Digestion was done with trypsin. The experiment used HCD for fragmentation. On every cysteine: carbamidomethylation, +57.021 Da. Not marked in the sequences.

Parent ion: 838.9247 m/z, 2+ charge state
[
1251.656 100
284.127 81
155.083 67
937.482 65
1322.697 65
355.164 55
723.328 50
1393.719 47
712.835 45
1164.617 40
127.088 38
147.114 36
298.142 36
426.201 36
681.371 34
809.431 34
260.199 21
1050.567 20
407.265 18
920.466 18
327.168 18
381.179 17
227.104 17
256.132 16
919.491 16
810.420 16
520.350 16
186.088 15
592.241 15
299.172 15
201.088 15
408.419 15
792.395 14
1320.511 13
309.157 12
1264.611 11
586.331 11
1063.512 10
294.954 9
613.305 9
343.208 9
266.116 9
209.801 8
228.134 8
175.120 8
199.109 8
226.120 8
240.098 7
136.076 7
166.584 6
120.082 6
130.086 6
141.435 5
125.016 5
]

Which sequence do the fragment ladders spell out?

A precursor at m/z 838.9247 with charge 2+ means a neutral mass of 1675.835 Da.

y series, C-terminal residue first, counted from water plus a proton (19.018):
y1 147.114: +128.096 = K
y2 260.199: +113.085 = L/I
y3 407.265: +147.066 = F
y4 520.350: +113.085 = L/I
y6 809.431: +289.081 = perhaps C(+57.02) + E (order unknown)
y7 937.482: +128.051 = Q
y8 1050.567: +113.085 = L/I
y9 1164.617: +114.050 = N
y10 1251.656: +87.039 = S
y11 1322.697: +71.041 = A
y12 1393.719: +71.022 = A
Spacing between the final y ion and MH+: 283.12 = perhaps P + W (order unknown)

The b series goes from the N-terminus, and its starting value is a proton (1.007):
b2 155.083: +154.076 = perhaps G + P (order unknown)
b3 284.127: +129.044 = E
b4 355.164: +71.037 = A
b5 426.201: +71.037 = A

These steps get as far as [154.076]EAASNLQ[289.081]LFLK, leaving the gaps open. L = Leu or Ile.

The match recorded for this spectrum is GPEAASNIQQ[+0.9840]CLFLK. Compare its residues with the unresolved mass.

GP accounts for the 154.076 gap (calc. 154.074).
Q[+0.9840]C[+57.0215] accounts for the 289.081 gap (calc. 289.073).
The whole peptide comes to 1675.824 Da, against 1675.835 measured.

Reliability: 0.98
Ion assignments: 120.082 -> imm. F, 127.088 -> a2, 130.086 -> y1-17, 147.114 -> y1, 155.083 -> b2, 199.109 -> internal PE-28, 201.088 -> internal EA, 227.104 -> internal PE, 228.134 -> internal NI, 256.132 -> a3, 260.199 -> y2, 266.116 -> b3-18, 284.127 -> b3, 298.142 -> internal PEA, 327.168 -> a4, 355.164 -> b4, 407.265 -> y3, 426.201 -> b5, 520.350 -> y4, 723.328 -> b8-17, 792.395 -> y6-17, 809.431 -> y6, 810.420 -> y14^2+, 920.466 -> y7-17, 937.482 -> y7, 1050.567 -> y8, 1164.617 -> y9, 1251.656 -> y10, 1322.697 -> y11, 1393.719 -> y12